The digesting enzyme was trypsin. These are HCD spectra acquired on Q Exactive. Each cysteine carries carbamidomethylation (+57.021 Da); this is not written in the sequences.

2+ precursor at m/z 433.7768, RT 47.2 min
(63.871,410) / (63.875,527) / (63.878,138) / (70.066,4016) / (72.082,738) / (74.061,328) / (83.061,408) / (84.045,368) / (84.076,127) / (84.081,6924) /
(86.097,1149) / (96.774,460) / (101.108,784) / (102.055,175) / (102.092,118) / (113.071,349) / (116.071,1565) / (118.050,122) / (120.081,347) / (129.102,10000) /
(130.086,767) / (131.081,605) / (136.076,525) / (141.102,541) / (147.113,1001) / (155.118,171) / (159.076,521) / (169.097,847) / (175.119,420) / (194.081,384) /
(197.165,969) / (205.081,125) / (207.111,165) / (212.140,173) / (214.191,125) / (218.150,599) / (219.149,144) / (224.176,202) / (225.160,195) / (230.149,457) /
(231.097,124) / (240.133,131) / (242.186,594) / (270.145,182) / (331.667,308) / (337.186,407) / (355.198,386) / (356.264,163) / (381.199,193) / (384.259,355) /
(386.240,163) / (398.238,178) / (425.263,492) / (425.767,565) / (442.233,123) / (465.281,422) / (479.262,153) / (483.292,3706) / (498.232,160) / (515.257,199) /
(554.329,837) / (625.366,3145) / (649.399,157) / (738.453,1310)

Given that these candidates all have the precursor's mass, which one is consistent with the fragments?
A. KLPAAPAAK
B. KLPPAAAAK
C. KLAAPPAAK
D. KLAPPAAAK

C fits best. The number of matched b and y ions is 7 for A, 6 for B, 10 for C and 7 for D.

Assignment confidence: 0.99
Peak labels:
* 70.066 = imm. P
* 84.081 = imm. K-NH3
* 86.097 = imm. L/I
* 101.108 = a1
* 129.102 = y1-H2O
* 130.086 = y1-NH3
* 147.113 = y1
* 214.191 = a2
* 218.150 = y2
* 224.176 = b2-H2O
* 225.160 = b2-NH3
* 240.133 = int AAP
* 242.186 = b2
* 337.186 = int AAPP
* 356.264 = a4
* 384.259 = b4
* 386.240 = y4
* 425.263 = precursor-NH3++
* 483.292 = y5
* 554.329 = y6
* 625.366 = y7
* 649.399 = b7
* 738.453 = y8